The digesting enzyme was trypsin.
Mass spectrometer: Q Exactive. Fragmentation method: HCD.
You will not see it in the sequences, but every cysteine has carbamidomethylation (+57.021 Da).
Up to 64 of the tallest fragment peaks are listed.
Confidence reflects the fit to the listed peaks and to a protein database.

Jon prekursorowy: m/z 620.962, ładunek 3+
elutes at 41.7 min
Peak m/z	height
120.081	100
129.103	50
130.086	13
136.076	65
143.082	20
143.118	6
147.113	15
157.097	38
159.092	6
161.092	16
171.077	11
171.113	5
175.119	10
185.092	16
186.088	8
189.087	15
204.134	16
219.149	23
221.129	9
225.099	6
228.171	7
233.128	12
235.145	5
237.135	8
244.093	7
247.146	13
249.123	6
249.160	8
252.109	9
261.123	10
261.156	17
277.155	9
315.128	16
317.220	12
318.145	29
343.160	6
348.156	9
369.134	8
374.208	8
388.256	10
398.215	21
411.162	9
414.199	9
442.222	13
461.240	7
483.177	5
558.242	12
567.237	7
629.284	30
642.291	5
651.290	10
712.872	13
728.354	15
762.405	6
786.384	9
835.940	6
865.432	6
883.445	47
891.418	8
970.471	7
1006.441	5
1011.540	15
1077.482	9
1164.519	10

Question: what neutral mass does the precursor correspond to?
1859.864 Da; that is (m/z − 1.00728) times 3.

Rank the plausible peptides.
SPYLVHSADYVACHNK [0.99]

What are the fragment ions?
129.103	y1-H2O
130.086	y1-NH3
136.076	immonium Y
147.113	y1
157.097	a2
185.092	b2
261.156	y2
348.156	b3
369.134	ACH internal
374.208	PYL internal
398.215	y3
411.162	HSAD internal
461.240	b4
483.177	ACHN internal
558.242	y4
629.284	y5
642.291	y11-H2O++
651.290	y11++
728.354	y6
891.418	y7
970.471	b9
1006.441	y8
1077.482	y9
1164.519	y10

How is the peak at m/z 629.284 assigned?
The signal at m/z 629.284 is annotated y5: the last 5 residues (ACHNK), charge 1+.

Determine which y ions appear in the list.
y1, y2, y3, y4, y5, y6, y7, y8, y9, y10 and y11.

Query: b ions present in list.
b2, b3, b4 and b9.